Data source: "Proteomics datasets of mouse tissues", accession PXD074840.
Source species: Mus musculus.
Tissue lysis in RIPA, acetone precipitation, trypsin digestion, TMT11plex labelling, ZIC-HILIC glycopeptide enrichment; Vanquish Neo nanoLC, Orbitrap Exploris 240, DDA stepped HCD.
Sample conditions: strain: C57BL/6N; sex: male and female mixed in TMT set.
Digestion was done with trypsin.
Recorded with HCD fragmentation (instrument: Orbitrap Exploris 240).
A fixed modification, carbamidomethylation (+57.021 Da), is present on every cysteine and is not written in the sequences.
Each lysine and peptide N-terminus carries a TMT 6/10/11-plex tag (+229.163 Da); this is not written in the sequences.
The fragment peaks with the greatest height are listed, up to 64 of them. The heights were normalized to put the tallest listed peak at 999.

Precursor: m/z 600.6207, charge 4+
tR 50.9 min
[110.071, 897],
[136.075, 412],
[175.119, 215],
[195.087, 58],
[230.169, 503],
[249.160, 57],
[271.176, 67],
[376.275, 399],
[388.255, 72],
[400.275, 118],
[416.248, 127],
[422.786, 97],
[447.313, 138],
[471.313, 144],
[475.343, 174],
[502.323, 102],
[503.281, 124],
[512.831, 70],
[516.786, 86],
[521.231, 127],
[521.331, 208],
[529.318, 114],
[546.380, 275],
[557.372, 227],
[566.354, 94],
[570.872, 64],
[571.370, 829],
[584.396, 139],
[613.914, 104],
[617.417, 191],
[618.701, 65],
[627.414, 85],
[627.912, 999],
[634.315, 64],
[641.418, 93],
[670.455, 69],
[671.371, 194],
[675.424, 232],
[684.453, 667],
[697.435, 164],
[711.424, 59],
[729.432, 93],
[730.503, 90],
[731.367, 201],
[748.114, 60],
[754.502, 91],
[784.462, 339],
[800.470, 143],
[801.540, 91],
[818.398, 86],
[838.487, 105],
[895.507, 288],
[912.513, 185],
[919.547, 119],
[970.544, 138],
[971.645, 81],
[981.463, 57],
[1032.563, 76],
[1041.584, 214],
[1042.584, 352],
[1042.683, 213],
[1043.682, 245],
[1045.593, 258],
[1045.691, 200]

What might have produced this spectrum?
LGSKPTVILHGYEAVK 99%

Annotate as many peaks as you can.
110.071 immonium H; 136.075 immonium Y; 195.087 int(HG); 230.169 cleaved tag; 376.275 y1; 400.275 b2; 422.786 b4²⁺; 471.313 b5²⁺; 475.343 y2; 502.323 b10³⁺; 512.831 b6-H2O²⁺; 516.786 y7²⁺; 521.331 b11³⁺; 546.380 y3; 571.370 b7²⁺; 618.701 b13³⁺; 627.912 b8²⁺; 675.424 y4; 684.453 b9²⁺; 838.487 y5; 895.507 y6; 1032.563 y7

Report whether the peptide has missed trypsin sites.
The peptide contains none.

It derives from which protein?
Cytochrome P450 2C29 (Cyp2c29, Q64458), residues 69 to 84.

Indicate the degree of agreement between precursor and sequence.
The deviation from the calculated m/z of 600.6212 is -0.8 ppm.